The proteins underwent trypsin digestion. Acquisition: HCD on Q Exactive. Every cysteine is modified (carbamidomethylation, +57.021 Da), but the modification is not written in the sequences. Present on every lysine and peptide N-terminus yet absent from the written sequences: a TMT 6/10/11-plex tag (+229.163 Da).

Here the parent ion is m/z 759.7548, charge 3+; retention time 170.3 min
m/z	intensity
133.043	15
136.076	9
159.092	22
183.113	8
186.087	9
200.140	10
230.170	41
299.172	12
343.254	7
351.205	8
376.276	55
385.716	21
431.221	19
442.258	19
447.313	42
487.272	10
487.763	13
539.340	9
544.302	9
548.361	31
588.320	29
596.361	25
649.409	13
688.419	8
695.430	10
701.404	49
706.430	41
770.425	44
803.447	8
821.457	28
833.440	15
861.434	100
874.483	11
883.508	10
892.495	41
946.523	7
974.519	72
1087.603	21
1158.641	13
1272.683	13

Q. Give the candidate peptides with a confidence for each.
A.
* EQTLCILANIADGTTAK (prob. 99%)

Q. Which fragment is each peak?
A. y1 at 376.276 | y2 at 447.313 | y3 at 548.361 | y4 at 649.409 | y5 at 706.430 | y6 at 821.457 | y7 at 892.495 | b2 at 487.272 | b3 at 588.320 | b4 at 701.404 | b5 at 861.434 | b6 at 974.519 | b7 at 1087.603 | b8 at 1158.641 | b9 at 1272.683 | y5-18 at 688.419 | y6-18 at 803.447 | y7-18 at 874.483 | a5 at 833.440 | a6 at 946.523 | int AN at 186.087 | int LAN at 299.172 | C(cam) immonium at 133.043 | tag ion at 230.170

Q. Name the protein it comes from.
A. Armadillo repeat-containing protein 8 (ARMC8, Q8IUR7), residues 574 to 590.

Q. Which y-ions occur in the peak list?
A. y1, y2, y3, y4, y5, y6 and y7.

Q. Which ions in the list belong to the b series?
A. b2, b3, b4, b5, b6, b7, b8 and b9.